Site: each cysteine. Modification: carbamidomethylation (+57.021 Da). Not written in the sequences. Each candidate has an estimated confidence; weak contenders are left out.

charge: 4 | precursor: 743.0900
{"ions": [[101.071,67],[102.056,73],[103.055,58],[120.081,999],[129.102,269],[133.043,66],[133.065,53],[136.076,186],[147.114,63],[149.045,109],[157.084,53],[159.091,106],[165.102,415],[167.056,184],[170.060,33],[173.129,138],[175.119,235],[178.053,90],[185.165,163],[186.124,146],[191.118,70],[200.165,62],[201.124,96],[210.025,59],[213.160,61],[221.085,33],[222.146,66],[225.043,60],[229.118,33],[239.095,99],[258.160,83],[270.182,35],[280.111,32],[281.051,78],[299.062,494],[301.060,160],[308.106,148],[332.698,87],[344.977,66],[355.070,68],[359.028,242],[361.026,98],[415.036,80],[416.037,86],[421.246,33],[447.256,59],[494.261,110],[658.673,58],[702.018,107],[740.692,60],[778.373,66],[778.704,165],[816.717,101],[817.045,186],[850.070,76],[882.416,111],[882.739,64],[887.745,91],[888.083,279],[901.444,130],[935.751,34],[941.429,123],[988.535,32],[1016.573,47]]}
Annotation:
mz,ion
120.081,imm. F
888.083,y21^3+ isotope
175.119,y1
817.045,y19^3+ isotope
136.076,imm. Y
778.704,y18^3+ isotope
308.106,b2
816.717,y19^3+
887.745,y21^3+
332.698,y5^2+
102.056,imm. E
101.071,imm. Q
133.043,imm. C(cam)
778.373,y18^3+
658.673,y15^3+
280.111,a2
Candidate: FCNVDDDELREYCIQAFESFVRR picked at isotope +1 [85%]; alternatively none of these [15%]
Calculated mass: 2967.3280 Da; Backbone bonds with an ion: 6 of 22

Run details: Derived from Homo sapiens. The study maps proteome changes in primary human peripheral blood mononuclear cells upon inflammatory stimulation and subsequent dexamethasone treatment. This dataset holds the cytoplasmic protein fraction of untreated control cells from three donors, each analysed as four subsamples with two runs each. Sample conditions: material: peripheral blood mononuclear cells; treatment: untreated control; extract: cytoplasmic proteins; method: LC-MS/MS, Q Exactive. Proteolysis was carried out with trypsin. The method of fragmentation was HCD.